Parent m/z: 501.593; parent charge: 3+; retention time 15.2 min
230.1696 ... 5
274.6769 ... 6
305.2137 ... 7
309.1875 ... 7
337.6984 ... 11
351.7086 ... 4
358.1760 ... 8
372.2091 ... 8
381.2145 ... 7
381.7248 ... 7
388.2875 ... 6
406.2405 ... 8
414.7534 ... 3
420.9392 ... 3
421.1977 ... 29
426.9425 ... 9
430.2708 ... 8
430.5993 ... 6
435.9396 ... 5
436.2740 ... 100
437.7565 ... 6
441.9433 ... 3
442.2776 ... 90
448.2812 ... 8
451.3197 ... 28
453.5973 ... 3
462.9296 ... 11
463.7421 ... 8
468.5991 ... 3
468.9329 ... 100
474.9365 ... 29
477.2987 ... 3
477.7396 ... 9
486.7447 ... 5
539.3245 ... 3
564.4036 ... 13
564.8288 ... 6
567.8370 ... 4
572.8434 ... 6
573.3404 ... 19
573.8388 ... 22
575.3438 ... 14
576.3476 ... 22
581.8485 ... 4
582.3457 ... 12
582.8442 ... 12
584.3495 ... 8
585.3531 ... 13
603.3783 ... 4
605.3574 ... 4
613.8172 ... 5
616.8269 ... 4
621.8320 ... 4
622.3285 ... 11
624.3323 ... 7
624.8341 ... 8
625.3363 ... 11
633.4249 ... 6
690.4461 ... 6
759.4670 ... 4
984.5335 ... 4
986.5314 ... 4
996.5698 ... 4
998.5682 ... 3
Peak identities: 451.3197 y1 +K[TMTpro]; 564.4036 y2 +I; 274.6769 b2^2 +[TMTpro]-SR; 358.1760 b3^2 +S[Phospho]; 633.4249 y3-H3PO4; 690.4461 y4-H3PO4; 309.1875 b3-H3PO4^2; 337.6984 b4-H3PO4^2; 421.1977 b5-H3PO4^2; 477.7396 b6-H3PO4^2; 468.9329 p-H3PO4^3; 305.2137 whole tag
Best match: [TMTpro]-SRS[Phospho]GS[Phospho]IK[TMTpro]
Confidence in the match: 0.75
Next best: [TMTpro]-S[Phospho]RSGS[Phospho]IK[TMTpro], 0.20
Localization is not certain.
From protein: Serine/arginine-rich splicing factor 7 (SRSF7, Q16629)

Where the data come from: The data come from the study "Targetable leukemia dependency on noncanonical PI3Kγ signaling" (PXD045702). Organism: Homo sapiens. Sample details: extract: phosphopeptide enrichment (Fe-NTA). enzyme=trypsin. Fragmentation by HCD; spectra measured on Orbitrap Fusion Lumos.